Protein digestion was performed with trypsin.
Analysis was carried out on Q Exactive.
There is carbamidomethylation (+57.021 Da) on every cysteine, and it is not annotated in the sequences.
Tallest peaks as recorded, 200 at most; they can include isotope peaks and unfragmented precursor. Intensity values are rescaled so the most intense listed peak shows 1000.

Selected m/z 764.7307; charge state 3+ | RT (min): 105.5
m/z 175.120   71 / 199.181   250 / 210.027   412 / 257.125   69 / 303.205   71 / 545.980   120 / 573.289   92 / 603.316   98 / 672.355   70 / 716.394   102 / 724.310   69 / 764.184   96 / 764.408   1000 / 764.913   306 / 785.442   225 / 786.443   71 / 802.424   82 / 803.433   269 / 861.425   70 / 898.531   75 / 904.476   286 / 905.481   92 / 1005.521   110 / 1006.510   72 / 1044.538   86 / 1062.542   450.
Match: TN[Deamidated]DKLVILGGSMGTTSLNADGVK (strong)
Chemical formula: C96H166N26O36S
Error: +1.0 ppm
Explained intensity: 44%
Cleavages seen: 11 of 22
Residues the ladder does not order: T1-L5, G9-M12, N18-D20, G21-K23
Fragment assignments:
- y3, 303.205
- b5, 573.289
- y6, 603.316
- b6, 672.355
- y7, 716.394
- b7, 785.442
- b7 iso1, 786.443
- y8, 803.433
- b8, 898.531
- y9, 904.476
- y9 iso1, 905.481
- y10, 1005.521
- y11-H2O, 1044.538
- y11, 1062.542